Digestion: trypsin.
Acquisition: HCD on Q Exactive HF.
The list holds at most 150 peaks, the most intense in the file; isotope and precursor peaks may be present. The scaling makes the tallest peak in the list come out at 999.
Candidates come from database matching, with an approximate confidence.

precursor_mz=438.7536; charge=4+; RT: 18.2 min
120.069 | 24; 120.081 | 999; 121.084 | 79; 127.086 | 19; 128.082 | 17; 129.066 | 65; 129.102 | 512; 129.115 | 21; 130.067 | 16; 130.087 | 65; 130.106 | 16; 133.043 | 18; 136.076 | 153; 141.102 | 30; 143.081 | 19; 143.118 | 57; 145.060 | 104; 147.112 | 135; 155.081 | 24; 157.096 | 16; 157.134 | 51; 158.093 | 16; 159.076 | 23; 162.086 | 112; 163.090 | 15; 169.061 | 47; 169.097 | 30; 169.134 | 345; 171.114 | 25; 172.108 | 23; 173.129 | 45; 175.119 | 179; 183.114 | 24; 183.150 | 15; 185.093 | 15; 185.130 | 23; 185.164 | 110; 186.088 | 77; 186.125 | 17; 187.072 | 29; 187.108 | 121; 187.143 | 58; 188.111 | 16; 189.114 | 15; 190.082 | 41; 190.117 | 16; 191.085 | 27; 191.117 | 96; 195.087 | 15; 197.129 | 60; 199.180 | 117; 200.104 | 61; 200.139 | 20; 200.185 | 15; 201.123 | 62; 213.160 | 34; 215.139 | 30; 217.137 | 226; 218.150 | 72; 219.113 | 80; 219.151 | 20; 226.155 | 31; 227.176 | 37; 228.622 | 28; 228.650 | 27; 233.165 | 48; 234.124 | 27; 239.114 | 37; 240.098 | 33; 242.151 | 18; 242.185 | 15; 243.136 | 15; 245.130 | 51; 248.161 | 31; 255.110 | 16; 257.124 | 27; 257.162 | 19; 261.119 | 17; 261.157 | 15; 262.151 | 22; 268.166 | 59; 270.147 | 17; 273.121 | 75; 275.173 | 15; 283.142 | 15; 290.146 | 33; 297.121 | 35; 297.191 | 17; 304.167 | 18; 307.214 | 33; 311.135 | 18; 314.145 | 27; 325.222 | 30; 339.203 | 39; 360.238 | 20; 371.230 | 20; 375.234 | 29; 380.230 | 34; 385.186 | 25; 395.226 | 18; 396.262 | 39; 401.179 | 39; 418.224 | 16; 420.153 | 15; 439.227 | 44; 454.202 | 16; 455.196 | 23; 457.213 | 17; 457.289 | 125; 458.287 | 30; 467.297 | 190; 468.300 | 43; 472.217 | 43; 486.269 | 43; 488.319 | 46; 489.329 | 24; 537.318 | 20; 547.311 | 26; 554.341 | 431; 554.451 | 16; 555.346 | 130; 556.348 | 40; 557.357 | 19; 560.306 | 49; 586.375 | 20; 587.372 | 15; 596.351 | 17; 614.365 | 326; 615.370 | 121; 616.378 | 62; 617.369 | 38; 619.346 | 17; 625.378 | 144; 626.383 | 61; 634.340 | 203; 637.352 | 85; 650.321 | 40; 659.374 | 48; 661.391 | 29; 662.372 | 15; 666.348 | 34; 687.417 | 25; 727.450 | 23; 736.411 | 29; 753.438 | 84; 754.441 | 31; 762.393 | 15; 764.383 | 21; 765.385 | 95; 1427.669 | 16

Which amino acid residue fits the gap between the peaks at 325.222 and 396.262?
A difference of 71.040 is observed; it matches alanine (A), residue mass 71.037.

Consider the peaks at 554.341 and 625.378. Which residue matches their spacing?
For a gap of 71.037, the match is alanine (A), with residue mass 71.037.

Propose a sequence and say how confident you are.
KPVAAFISGQQAPPGKR
Est. probability: 0.99

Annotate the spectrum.
F immonium 120.081
F immonium+i 121.084
R immonium 129.115
y1-NH3 158.093
y3-NH3²⁺ 172.108
y1 175.119
b2 226.155
internal VAA 242.151
internal SGQ-H2O 255.110
internal PVA 268.166
internal SGQ 273.121
b3-H2O 307.214
internal GQQ 314.145
b3 325.222
internal PVAA 339.203
y3 360.238
internal PPGK 380.230
internal GQQA 385.186
b4 396.262
internal SGQQ 401.179
y4 457.289
b5 467.297
b5+i 468.300
internal PVAAF 486.269
y5-NH3 537.318
y5 554.341
y5+i 555.346
y5+2i 556.348
a6 586.375
b6-H2O 596.351
b6 614.365
b6+i 615.370
b6+2i 616.378
y6 625.378
y6+i 626.383
b7 727.450
y7-NH3 736.411
y7 753.438
y7+i 754.441

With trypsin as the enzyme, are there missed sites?
1, located after K16.

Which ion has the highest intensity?
The ion F immonium accounts for m/z 120.081: the immonium ion of phenylalanine.

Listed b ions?
b2, b3, b4, b5, b6 and b7.

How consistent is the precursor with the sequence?
That is an error of +0.6 ppm, since the calculated m/z is 438.7533.